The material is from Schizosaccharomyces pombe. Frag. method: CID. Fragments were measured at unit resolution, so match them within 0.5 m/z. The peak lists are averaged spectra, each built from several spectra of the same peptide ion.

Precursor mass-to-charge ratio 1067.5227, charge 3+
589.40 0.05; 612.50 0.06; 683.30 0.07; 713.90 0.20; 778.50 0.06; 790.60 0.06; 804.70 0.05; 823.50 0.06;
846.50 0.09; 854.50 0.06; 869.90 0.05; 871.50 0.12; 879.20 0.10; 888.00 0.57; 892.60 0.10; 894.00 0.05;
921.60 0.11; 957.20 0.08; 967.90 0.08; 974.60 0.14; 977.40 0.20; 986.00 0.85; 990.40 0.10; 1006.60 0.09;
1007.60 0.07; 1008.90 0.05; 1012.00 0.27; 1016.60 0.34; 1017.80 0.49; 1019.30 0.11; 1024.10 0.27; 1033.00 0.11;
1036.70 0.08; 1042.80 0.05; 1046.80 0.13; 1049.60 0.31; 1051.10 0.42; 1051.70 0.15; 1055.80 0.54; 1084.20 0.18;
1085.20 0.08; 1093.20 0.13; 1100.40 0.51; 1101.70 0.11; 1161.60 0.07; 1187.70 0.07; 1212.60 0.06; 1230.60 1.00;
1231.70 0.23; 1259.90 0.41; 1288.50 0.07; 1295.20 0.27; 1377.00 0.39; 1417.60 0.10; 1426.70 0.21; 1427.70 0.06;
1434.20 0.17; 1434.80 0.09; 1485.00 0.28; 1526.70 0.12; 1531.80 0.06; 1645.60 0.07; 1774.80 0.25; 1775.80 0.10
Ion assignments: 683.30: y6; 1016.60: y9; 1230.60: y11; 1426.70: y13; 713.90: y13 2+; 778.50: y14 2+; 892.60: y16 2+; 957.20: y17 2+; 1051.10: y19 2+; 974.60: y27 3+; 854.50: b9; 1187.70: b12; 1288.50: b13; 1417.60: b14; 1531.80: b15; 1645.60: b16; 823.50: b16 2+; 1774.80: b17; 888.00: b17 2+; 986.00: b19 2+; 1036.70: b20 2+; 1093.20: b21 2+; 1161.60: b22 2+; 1259.90: b24 2+; 1295.20: b25 2+; 1377.00: b26 2+; 1434.20: b27 2+; 1485.00: b28 2+; 990.40: b28 3+; 1024.10: b29 3+; 1212.60: y11-H2O; 1084.20: b21-H2O 2+; 977.40: b19-NH3 2+ or b19-H2O 2+; 1100.40: y20 2+ or b11; 1526.70: b29-NH3 2+ or b29-H2O 2+; 1231.70: y11 iso1; 1427.70: y13 iso1; 1775.80: b17 iso1
Best match: Q[Gln->pyro-Glu]PAPPATAHFVSTENNEPVTLHPVAYDTTI
P(correct): 0.99
Modifications: cyclisation to pyroglutamate on Q1
Formula: C144H214N36O47
Species: Schizosaccharomyces pombe
Order taken from the database: Q1-A3, P4-H9, F10-V11, P18-V19, P23-V24